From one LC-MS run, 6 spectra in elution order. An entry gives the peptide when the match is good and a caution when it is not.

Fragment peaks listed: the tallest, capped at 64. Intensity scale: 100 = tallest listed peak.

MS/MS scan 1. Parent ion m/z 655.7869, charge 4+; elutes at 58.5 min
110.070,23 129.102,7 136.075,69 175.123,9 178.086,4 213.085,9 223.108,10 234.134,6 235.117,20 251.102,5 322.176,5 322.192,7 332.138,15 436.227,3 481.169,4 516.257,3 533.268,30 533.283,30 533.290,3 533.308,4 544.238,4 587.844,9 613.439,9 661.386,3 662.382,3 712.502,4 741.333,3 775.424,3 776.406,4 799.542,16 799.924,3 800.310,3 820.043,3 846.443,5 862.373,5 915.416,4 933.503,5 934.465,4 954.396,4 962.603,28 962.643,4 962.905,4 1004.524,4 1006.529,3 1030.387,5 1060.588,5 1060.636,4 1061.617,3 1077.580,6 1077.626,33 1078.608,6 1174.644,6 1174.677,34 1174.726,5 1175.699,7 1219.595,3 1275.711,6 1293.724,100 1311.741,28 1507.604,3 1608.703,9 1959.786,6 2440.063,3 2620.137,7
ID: YSNDGAALAELEEQSASANKPNFR + a calcium ion in place of two protons (+37.947 Da) (site open)
P(correct): 40%
Peak assignments: y2 322.192 | y3 436.227 | y4 533.283 | y5 661.386 | y6 775.424 | y7 846.443 | y8 933.503 | y9 1004.524 | y11 1219.595 | b2 251.102 | b10 1030.387 | b19 1959.786 | y4-NH3 516.257 | y23-NH3 2440.063 | a2 223.108 | immonium Y 136.075

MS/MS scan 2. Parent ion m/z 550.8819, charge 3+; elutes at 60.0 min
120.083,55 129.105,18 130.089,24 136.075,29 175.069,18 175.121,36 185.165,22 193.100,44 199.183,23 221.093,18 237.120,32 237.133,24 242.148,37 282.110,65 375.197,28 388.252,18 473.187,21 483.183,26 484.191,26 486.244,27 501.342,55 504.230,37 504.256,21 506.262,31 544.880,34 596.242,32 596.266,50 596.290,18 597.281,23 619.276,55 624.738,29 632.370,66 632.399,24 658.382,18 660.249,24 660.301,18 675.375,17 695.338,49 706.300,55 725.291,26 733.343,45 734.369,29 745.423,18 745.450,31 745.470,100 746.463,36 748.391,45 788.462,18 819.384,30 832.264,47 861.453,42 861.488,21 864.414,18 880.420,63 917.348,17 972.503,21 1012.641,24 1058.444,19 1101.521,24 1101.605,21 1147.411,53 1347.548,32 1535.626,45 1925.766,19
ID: DSTVFEDLSDEAER and a calcium ion in place of two protons (+37.947 Da), position not fixed by the fragments
P(correct): 90%
Peak assignments: y1 175.121 | y3 375.197 | y5 619.276 | y6 706.300 | y7 819.384 | y10++ 624.738 | y11 1347.548 | y13 1535.626 | b7 832.264 | b10 1147.411 | a2 175.069 | precursor-H2O+++ 544.880 | immonium F 120.083

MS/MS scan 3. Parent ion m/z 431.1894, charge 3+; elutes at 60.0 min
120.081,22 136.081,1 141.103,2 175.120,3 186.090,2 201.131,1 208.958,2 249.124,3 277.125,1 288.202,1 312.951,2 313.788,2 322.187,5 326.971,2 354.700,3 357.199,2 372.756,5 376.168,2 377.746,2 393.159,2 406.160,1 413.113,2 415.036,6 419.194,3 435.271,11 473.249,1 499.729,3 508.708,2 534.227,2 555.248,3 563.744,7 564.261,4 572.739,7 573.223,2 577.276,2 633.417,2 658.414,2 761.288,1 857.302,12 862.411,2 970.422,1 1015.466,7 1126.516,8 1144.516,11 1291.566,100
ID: FEELNADLFR with a calcium ion in place of two protons (+37.947 Da) (unlocalised)
P(correct): 90%
Peak assignments: y1 175.120 | y2 322.187 | y3 435.271 | y8 1015.466 | y9 1144.516 | b3 406.160 | b7 857.302 | y9-H2O++ 563.744 | a2 249.124 | precursor 1291.566 | immonium F 120.081

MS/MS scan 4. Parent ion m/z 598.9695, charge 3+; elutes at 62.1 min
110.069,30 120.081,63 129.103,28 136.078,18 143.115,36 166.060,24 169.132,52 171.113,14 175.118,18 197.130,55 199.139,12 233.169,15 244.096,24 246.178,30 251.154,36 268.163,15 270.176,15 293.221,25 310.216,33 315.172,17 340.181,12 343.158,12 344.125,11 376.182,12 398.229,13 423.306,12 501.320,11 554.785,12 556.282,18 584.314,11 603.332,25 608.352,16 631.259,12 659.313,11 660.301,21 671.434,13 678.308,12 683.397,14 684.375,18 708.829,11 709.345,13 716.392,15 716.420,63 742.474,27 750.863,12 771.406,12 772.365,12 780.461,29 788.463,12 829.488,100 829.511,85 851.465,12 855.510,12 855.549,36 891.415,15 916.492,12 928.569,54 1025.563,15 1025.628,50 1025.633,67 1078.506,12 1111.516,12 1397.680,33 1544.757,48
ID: no reliable match

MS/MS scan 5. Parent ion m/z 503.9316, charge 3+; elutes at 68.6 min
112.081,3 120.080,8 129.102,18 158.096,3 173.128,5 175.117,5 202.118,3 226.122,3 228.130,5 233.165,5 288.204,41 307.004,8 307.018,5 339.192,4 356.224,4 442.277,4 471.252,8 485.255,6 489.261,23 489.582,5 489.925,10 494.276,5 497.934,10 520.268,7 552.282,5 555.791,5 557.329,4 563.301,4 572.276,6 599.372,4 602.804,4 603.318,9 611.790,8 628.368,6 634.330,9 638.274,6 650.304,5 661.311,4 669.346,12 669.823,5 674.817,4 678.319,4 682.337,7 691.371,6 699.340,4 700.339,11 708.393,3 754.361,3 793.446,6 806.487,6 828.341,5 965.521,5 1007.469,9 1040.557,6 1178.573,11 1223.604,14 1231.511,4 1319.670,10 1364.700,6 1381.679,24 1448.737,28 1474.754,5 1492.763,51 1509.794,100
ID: KNIDLTAIISDLR and a calcium ion in place of two protons (+37.947 Da), position not fixed by the fragments
P(correct): 90%
Peak assignments: y1 175.117 | y2 288.204 | y6 754.361 | y9++ 520.268 | y11++ 634.330 | y12 1381.679 | b3 356.224 | b4 471.252 | b11++ 611.790 | y12-H2O++ 682.337 | b2-NH3 226.122 | b3-NH3 339.192 | b11-H2O++ 602.804 | precursor-H2O+++ 497.934

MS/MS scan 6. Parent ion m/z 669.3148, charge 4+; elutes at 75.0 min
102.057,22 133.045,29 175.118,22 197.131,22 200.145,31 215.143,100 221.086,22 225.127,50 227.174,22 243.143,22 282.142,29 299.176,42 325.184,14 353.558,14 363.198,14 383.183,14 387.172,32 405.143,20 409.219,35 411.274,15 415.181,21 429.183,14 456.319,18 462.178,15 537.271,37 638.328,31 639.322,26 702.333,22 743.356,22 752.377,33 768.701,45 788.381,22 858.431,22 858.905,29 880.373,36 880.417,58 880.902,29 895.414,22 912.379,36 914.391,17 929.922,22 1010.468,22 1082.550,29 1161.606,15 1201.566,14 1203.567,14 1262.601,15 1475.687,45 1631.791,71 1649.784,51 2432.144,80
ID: ELGAFGLQVPSELGGVGLC[Carbamidomethyl]NTQYAR with a calcium ion in place of two protons (+37.947 Da); the site is not settled
P(correct): 40%
Peak assignments: y1 175.118 | y3 409.219 | y4 537.271 | y5 638.328 | y6 752.377 | y16++ 880.373 | y17++ 929.922 | y23 2432.144 | b17 1649.784 | b2-H2O 225.127 | b3-H2O 282.142 | b11-NH3 1082.550 | b15-H2O 1475.687 | b17-H2O 1631.791 | a2 215.143

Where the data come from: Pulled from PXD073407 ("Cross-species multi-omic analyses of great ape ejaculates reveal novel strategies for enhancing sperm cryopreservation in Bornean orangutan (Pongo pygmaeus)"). Species listed for the study: Pan troglodytes and Pongo pygmaeus. Sample details: material: sperm cells. Digest: trypsin. Data acquired on Orbitrap Fusion.